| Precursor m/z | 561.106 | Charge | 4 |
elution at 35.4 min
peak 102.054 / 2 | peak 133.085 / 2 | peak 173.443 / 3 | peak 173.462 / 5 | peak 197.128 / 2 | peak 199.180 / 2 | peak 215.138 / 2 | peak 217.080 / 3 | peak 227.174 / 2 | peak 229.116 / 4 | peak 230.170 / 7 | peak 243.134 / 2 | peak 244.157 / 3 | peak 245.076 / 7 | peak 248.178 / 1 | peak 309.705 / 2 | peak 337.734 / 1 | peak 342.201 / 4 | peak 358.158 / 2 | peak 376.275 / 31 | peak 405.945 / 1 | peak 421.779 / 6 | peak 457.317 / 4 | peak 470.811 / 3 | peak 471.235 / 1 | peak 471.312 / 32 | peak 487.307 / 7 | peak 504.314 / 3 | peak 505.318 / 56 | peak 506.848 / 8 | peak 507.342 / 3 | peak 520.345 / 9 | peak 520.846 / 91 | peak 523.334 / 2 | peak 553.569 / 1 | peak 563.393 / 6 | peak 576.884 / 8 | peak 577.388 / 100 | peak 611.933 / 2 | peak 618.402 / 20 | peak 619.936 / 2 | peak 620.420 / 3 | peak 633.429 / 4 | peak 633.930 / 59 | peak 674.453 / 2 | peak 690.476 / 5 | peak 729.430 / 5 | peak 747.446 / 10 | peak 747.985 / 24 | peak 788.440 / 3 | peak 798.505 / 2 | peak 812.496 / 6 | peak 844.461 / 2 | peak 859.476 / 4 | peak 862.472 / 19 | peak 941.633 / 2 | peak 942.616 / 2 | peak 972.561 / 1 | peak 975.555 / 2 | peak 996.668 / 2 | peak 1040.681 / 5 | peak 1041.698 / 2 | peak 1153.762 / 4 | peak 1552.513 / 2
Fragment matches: y1 376.275, y2 505.318, y3 618.402, y3^2 309.705, y4 747.446, y5 862.472, y6 975.555, b2 674.453, b2^2 337.734, b4^2 421.779, b5^2 471.312, b6 1040.681, b6^2 520.846, b7 1153.762, b7^2 577.388, b8^2 633.930, b9^2 690.476, b10^2 747.985, y2-H2O 487.307, y2-H2O^2 244.157, y4-H2O 729.430, y5-H2O 844.461, internal-IL-CO 199.180, internal-EL-CO 215.138, internal-DE-CO 217.080, internal-IL 227.174, internal-ID 229.116, internal-EL 243.134, internal-DE 245.076, internal-LID 342.201, internal-IDE 358.158, imm(E) 102.054, tag ion 230.170
Top candidate: [TMT6plex]-SK[TMT6plex]PAVVILIDELEK[TMT6plex]
Assignment confidence: 99%
Theoretical neutral mass: 2240.3964 Da | Bonds covered: 11 of 13 | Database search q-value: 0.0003 | Measured neutral mass: 2240.395 Da

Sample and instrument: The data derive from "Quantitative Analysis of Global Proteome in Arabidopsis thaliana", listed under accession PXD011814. The sample originates from Arabidopsis thaliana. Sample details: material: seedling. Cleavage enzyme: trypsin. Fragmentation was carried out by HCD, with Q Exactive as the instrument.